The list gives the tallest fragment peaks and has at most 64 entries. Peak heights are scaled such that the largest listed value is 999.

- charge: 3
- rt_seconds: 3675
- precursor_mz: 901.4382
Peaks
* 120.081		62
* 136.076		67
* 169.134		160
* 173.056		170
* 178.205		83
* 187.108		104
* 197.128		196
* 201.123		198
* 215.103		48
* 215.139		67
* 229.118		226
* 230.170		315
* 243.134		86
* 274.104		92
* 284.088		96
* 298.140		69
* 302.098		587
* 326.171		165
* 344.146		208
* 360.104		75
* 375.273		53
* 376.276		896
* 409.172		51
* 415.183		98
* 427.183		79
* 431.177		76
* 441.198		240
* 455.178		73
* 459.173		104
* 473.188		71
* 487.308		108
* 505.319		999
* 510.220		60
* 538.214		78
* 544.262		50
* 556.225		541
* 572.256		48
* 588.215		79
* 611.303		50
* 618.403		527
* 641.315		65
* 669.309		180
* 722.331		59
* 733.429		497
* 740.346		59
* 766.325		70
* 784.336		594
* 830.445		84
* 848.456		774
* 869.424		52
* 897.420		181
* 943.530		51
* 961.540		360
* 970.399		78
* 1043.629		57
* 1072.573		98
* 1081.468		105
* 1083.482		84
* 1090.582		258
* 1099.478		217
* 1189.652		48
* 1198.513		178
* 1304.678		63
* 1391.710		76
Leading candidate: DGELPVEDDIDLSDVELDDLEK(tmt) (prob. 0.99)
PTMs: a TMT 6/10/11-plex tag on K22; Chemical formula: C112[13C]4H185N24[15N]O48; Calculated monoisotopic mass: 2701.2908 Da; Cleavages seen: 18 of 21; Species: Mus musculus; Observed mass: 2701.293 Da
Identified fragments:
| m/z | ion |
|---|---|
| 505.319 | y2 |
| 376.276 | y1 |
| 848.456 | y5 |
| 302.098 | b3 |
| 556.225 | internal PVEDD |
| 618.403 | y3 |
| 733.429 | y4 |
| 961.540 | y6 |
| 230.170 | intact tag |
| 1090.582 | y7 |
| 441.198 | internal PVED |
| 229.118 | internal VE |
| 344.146 | internal VED |
| 201.123 | internal LS |
| 197.128 | internal PV |
| 669.309 | internal PVEDDI |
| 1198.513 | b11 |
| 173.056 | b2 |
| 326.171 | internal PVE |
| 169.134 | internal PV-CO |
| 487.308 | y2-H2O |
| 187.108 | internal DV-CO |
| 459.173 | internal VEDD |
| 415.183 | b4 |
| 1072.573 | y7-H2O |
| 284.088 | b3-H2O |
| 274.104 | a3 |
| 243.134 | internal EL |
| 1083.482 | b10 |
| 830.445 | y5-H2O |
| 970.399 | b9 |
| 431.177 | internal DLSD |
| 1391.710 | y10 |
| 360.104 | internal EDD |
| 473.188 | internal EDDI |
| 215.139 | internal EL-CO |
| 1304.678 | y9 |
| 740.346 | b7 |
| 722.331 | b7-H2O |
| 943.530 | y6-H2O |
| 611.303 | b6 |
| 215.103 | internal DV |
| 1189.652 | y8 |

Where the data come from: Taxon: Mus musculus. Sample conditions: run type: fraction series; material: liver; genotype: Hlcs floxed; time: 24 h fasted; tmt mix: eGFP-injected control and iCre-injected Hlcs liver knockout; fraction: 1. Enzyme used for proteolysis: trypsin. The instrument in this experiment was Orbitrap Fusion Lumos; ions were fragmented by HCD.